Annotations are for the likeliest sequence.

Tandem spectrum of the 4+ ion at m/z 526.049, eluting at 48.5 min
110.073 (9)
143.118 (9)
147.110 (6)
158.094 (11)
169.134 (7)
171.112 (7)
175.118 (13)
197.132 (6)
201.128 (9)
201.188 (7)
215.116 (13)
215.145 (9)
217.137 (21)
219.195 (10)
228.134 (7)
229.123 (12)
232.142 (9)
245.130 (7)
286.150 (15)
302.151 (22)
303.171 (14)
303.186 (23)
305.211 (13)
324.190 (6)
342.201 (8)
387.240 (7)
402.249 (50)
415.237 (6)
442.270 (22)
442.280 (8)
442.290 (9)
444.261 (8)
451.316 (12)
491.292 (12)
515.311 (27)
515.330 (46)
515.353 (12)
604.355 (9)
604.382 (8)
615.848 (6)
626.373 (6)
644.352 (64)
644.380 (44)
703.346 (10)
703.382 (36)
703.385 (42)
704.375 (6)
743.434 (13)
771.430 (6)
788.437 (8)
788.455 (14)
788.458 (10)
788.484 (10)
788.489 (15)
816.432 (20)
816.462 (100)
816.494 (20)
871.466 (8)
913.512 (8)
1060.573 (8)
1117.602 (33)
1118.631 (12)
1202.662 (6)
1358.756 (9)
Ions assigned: 110.073 = imm. H | 143.118 = GL-28 internal | 158.094 = y1-17 | 171.112 = GL internal | 175.118 = y1 | 215.116 = y2-17 | 228.134 = NI internal | 232.142 = y2 | 245.130 = PF internal | 286.150 = y3-17 | 305.211 = whole tag | 324.190 = VEL-18 internal | 342.201 = VEL internal | 402.249 = y4 | 442.270 = b1 | 515.330 = y5 | 615.848 = b8^2+ | 626.373 = y6-18 | 644.352 = b9^2+ | 644.380 = y6 | 703.382 = b3 | 743.434 = y7 | 816.462 = b4 | 913.512 = b5 | 1060.573 = b6 | 1117.602 = b7 | 1358.756 = b10
Assignment: (+304.21)-HFNIPFGLGAVELVAGR (confidence 99%)
Formula: C91[13C]7H153N26[15N]O24
Observed mass: 2100.167 Da
Order not shown by the fragments: F2-N3, V14-A15

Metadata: Organism: Arachis hypogaea. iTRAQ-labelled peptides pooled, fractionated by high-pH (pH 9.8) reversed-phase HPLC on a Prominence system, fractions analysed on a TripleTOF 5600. Recorded for this sample: run type: fraction series; material: shell; extract: high-pH reversed-phase peptide fraction; itraq channels: mixed treatment conditions. Digest: trypsin. The spectra were recorded on TripleTOF 5600.